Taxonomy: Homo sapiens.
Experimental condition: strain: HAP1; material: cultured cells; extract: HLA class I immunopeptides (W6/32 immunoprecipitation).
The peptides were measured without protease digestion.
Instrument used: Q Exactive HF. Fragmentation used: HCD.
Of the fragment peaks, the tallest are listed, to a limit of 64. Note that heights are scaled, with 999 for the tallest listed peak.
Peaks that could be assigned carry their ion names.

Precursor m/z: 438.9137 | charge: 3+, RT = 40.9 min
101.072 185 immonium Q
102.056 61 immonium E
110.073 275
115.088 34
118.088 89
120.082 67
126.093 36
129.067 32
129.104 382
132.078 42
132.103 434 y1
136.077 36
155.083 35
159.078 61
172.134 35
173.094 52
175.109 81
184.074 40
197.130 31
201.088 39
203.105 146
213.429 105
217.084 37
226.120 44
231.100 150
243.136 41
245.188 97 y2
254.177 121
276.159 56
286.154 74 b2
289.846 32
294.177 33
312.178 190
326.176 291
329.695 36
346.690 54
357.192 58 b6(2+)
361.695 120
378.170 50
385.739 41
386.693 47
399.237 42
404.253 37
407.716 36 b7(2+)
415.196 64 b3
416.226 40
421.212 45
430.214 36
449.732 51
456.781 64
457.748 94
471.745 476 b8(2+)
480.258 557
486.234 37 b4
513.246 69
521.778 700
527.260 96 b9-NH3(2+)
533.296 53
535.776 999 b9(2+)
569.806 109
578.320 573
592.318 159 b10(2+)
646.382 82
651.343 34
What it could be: {"REEAARTQQLL": "99%"}
Modified residues: none
Formula: C54H95N19O19
Precursor error: +10.7 ppm
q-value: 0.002
Protein: Ubiquinol-cytochrome-c reductase complex assembly factor 3 (UQCC3, Q6UW78)
Protein positions: 50-60
Observed mass: 1313.719 Da
Order not shown by the fragments: R1-E2, A5-R6